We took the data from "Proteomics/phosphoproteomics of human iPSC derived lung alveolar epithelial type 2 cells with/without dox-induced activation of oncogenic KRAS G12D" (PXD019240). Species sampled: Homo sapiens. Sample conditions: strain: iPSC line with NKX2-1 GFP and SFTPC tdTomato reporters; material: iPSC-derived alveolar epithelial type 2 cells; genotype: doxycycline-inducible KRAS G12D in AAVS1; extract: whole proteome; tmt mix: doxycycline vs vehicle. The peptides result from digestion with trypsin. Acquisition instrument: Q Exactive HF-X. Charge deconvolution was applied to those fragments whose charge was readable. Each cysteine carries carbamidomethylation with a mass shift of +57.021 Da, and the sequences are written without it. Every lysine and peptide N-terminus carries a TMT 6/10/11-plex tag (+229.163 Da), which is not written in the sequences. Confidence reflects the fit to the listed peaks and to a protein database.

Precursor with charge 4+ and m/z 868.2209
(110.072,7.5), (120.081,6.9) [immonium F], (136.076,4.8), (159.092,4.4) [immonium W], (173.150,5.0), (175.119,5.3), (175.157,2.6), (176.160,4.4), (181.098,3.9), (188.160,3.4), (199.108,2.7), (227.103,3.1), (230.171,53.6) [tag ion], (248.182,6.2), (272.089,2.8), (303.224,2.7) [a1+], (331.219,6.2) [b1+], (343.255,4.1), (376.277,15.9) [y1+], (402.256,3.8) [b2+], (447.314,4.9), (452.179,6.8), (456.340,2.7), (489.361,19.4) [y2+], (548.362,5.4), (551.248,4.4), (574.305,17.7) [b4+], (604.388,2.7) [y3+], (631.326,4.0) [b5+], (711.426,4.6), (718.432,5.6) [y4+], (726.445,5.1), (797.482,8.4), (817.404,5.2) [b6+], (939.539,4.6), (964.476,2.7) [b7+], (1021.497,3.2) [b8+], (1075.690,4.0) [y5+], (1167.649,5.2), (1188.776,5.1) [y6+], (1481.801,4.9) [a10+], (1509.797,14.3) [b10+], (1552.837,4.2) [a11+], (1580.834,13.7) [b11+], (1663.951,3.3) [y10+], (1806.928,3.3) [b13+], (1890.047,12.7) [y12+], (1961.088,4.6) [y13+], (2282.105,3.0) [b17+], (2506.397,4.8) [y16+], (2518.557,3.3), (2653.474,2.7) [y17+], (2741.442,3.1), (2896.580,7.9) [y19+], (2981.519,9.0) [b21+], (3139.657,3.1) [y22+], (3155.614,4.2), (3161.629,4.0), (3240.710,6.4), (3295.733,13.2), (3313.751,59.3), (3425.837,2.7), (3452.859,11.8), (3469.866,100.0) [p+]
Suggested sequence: TAGDGWFGMKAPEMTNELKNDLK
Match confidence: 0.99
Could also be: none in contention
Mods: only the fixed ones
Molecular formula: C143[13C]16H253N33[15N]4O44S2
Calculated mass: 3468.8557 Da
Precursor mass error: -0.3 ppm
Bond coverage: 16 of 22
Protein: Deoxynucleotidyltransferase terminal-interacting protein 2 (DNTTIP2, Q5QJE6)
Position in protein: 640-662
Protein's organism: Homo sapiens